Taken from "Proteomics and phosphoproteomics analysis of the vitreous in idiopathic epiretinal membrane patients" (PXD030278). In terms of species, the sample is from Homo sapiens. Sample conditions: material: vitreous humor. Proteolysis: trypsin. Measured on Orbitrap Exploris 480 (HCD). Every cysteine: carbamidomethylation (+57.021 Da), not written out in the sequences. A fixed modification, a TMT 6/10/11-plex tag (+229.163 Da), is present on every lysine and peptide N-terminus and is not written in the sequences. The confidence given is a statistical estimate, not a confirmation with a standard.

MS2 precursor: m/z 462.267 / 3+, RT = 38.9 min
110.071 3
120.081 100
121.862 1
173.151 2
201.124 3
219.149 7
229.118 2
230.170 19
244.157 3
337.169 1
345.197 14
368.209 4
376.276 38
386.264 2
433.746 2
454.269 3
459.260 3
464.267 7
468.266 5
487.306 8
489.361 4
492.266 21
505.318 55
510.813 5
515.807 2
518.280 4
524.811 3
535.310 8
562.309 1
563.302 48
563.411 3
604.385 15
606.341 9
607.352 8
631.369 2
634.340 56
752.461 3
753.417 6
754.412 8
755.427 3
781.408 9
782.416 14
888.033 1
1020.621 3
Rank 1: DFAAFVEK (near certain)
Modified residues: only the fixed ones
Formula: C60[13C]8H103N11[15N]2O17
Explained intensity: 82%
Backbone bonds with an ion: 7 of 7
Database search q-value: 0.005
Protein match: Albumin (ALB, P02768)
Residues: 574-581
Observed mass: 1383.779 Da
Specificity: one end was not made by the enzyme
Annotation: 120.081 immonium F, 634.340 b4, 505.318 y2, 563.302 b3, 376.276 y1, 492.266 b2, 230.170 tag ion, 604.385 y3, 345.197 b1, 781.408 b5, 606.341 a4, 487.306 y2-H2O, 535.310 a3, 464.267 a2, 753.417 a5, 244.157 y2-H2O²⁺, 201.124 int VE-CO, 229.118 int VE